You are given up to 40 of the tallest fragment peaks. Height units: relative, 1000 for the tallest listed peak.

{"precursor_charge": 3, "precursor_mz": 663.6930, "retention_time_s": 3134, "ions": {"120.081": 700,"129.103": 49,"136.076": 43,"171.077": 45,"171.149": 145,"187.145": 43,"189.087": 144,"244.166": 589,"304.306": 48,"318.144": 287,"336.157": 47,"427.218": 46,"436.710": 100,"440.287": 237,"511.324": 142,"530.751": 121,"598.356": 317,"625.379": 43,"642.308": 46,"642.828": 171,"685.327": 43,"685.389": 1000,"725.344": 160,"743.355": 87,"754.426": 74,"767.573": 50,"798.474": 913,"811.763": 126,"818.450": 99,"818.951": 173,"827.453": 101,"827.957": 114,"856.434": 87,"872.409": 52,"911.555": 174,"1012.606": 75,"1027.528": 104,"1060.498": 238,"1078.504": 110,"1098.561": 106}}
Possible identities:
  TSFPLSESQTLLSSAPVPK (firm)
Formula: C89H145N21O30 | Monoisotopic mass: 1988.0466 Da | Precursor error: +5.3 ppm | Observed mass: 1988.057 Da
Fragment assignments: 120.081 [immonium F], 129.103 [y1-H2O], 171.077 [b2-H2O], 189.087 [b2], 244.166 [y2], 318.144 [b3-H2O], 336.157 [b3], 427.218 [internal PLSE], 440.287 [y4], 511.324 [y5], 598.356 [y6], 642.308 [internal PLSESQ], 685.389 [y7], 798.474 [y8], 818.450 [y16-H2O²⁺], 818.951 [y16-NH3²⁺], 827.453 [y16²⁺], 827.957 [y16²⁺ M+1], 911.555 [y9], 1012.606 [y10], 1060.498 [b10-H2O], 1078.504 [b10]

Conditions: The analysed material came from Homo sapiens. Experimental condition: strain: U2OS; material: cells; method: Q Exactive HF; fraction: F5. Proteins were subjected to digestion with trypsin. The data were collected using HCD fragmentation.